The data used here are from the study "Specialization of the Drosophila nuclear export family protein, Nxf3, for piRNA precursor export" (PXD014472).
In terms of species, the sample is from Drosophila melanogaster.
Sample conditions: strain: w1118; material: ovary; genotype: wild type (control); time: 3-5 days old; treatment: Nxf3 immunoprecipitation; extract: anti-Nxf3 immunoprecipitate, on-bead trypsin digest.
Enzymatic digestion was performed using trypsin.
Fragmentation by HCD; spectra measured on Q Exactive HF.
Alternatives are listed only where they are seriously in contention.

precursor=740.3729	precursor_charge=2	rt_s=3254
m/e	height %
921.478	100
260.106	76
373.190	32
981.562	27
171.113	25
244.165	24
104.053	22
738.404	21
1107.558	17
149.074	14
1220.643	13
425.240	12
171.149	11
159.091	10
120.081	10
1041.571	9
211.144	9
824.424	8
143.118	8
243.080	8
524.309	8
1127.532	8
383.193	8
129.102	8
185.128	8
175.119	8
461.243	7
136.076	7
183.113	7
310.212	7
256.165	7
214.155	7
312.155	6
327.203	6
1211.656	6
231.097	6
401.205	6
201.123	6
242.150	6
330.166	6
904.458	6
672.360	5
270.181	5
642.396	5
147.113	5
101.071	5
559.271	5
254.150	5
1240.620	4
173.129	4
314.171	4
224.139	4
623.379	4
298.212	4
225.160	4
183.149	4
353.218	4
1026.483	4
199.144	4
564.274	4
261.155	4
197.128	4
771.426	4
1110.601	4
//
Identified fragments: 175.12 y(1), 824.42 y(7), 921.48 y(8), 461.24 y(8)++, 1107.56 y(9), 1220.64 y(10), 260.11 b(2), 373.19 b(3), 559.27 b(4), 904.46 y(8)-NH3, 243.08 b(2)-NH3, 173.13 internal-SI-CO, 183.11 internal-SI-H2O, 201.12 internal-SI, 214.16 internal-QL-CO, 242.15 internal-QL, 101.07 imm Q, 104.05 imm M, 136.08 imm Y, 159.09 imm W
Match: MQLWPGYQTSIR
Match confidence: probable
Modified residues: none
Formula: C67H102N18O18S
Precursor neutral mass: 1478.731 Da
Probably mixed in: VAVTEPLVDVVDPK (2+, m/z 740.92): 147.11 y(1), 171.11 b(2), 244.17 y(2), 270.18 b(3), 672.36 y(6), 771.43 y(7), 981.56 y(9), 1110.60 y(10), 1211.66 y(11)